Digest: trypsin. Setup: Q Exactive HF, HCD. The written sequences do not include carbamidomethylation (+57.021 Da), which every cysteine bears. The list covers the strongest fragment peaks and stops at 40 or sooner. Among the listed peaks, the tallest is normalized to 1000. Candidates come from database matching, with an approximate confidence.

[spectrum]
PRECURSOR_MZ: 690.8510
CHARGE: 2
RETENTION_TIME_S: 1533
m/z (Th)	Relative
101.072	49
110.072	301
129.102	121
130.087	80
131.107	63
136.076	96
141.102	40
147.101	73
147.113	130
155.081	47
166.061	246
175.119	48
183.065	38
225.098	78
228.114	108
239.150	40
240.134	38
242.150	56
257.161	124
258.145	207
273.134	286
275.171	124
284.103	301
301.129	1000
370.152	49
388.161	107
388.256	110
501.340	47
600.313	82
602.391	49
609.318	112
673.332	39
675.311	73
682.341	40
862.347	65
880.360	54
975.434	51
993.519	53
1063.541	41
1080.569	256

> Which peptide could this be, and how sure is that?
YHSGGGGYTLLQK
Posterior probability: 99%

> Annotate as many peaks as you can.
* 301.129 = b2
* 110.072 = imm. H
* 273.134 = a2
* 1080.569 = y11
* 258.145 = y2-NH3
* 147.113 = y1
* 275.171 = y2
* 257.161 = y2-H2O
* 129.102 = y1-H2O
* 609.318 = y12²⁺
* 388.256 = y3
* 388.161 = b3
* 136.076 = imm. Y
* 600.313 = y12-H2O²⁺
* 130.087 = y1-NH3
* 225.098 = int HS
* 862.347 = b9-H2O
* 242.150 = int LQ
* 880.360 = b9
* 975.434 = b10-H2O
* 370.152 = b3-H2O
* 101.072 = imm. Q
* 602.391 = y5
* 501.340 = y4
* 1063.541 = y11-NH3
* 682.341 = prec-NH3²⁺